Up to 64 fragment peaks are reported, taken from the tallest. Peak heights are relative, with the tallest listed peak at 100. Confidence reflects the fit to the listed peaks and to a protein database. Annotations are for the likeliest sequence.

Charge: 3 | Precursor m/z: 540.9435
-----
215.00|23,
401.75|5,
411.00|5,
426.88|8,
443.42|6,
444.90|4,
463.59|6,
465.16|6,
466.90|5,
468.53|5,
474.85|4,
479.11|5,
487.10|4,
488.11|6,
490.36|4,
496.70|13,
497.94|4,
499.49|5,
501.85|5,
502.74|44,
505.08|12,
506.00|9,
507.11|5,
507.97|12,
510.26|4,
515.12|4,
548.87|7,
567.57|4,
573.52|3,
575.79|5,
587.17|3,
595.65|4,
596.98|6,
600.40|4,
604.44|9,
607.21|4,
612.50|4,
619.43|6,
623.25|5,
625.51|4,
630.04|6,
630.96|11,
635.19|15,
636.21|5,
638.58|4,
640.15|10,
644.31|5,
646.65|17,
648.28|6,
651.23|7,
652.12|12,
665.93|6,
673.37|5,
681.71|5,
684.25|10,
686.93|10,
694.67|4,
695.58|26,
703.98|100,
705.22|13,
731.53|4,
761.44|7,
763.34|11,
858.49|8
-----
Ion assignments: y2 +PV (215.00), y6 (673.37), y8 +GQ (858.49), y13(3+) (502.74), b4 (488.11), b5 +F (635.19), b6 +K (763.34), b10(2+) (604.44), b11(2+) +A (640.15), b12(2+) +Q (703.98), b11-H2O(2+) (630.96), b5+i (636.21)
Potential peptides:
1. DRESFKGQMKAQPV | 99%
Modifications: none | Molecular formula: C69H113N21O22S | Explained intensity: 42% | Protein match: Putative ATP-dependent RNA helicase ste13 (ste13, Q09181) | Position in protein: 16-29 | Protein's organism: Schizosaccharomyces pombe | Observed mass: 1619.809 Da | Residues the ladder does not order: R2-S4, G7-Q8, M9-K10, P13-V14

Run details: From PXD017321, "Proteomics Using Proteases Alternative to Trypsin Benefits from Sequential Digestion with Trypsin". The sample originates from Schizosaccharomyces pombe OY26. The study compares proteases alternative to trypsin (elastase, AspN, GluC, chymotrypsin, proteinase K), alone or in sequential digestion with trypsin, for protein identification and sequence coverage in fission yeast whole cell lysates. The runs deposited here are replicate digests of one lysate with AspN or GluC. The sample: strain: oy26; material: whole cell lysate; extract: in-gel digest with AspN. The digestion used Asp-N. For these measurements the instrument was LTQ Orbitrap Elite and fragmentation was done by CID. Fragments were measured at unit resolution, so match them within 0.5 m/z.